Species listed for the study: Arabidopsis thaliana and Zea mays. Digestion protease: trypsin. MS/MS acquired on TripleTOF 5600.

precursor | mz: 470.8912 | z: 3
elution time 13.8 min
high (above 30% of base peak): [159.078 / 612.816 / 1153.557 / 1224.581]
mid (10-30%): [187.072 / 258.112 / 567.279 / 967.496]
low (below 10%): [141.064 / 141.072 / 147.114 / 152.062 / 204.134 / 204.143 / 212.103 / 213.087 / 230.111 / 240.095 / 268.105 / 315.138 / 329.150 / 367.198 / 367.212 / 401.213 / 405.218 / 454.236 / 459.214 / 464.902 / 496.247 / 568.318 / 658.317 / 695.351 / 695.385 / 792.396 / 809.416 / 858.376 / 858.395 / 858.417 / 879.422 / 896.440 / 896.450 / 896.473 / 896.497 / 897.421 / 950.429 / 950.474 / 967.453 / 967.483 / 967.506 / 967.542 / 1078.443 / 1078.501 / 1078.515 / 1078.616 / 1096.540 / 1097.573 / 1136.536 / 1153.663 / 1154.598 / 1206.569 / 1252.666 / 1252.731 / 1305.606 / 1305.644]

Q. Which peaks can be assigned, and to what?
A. 147.11 is y1; 159.08 is a2; 187.07 is b2; 204.13 is y2; 230.11 is a3; 240.10 is b3-H2O; 258.11 is b3; 315.14 is b4; 329.15 is AAGE internal; 367.20 is y3; 401.21 is ASNK internal; 405.22 is y7^2+; 464.90 is precursor-H2O^3+; 496.25 is y4; 567.28 is y5; 612.82 is y12^2+; 695.39 is y6; 792.40 is y7-NH3; 809.42 is y7; 879.42 is y8-NH3; 896.45 is y8; 897.42 is b10-H2O; 950.47 is y9-NH3; 967.48 is y9; 1078.52 is y10-H2O; 1096.54 is y10; 1136.54 is y11-NH3; 1153.56 is y11; 1206.57 is y12-H2O; 1224.58 is y12

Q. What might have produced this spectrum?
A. DAAGEASNKAEYGK, 0.99

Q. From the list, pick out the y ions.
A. y1, y2, y3, y4, y5, y6, y7, y8, y9, y10, y11 and y12.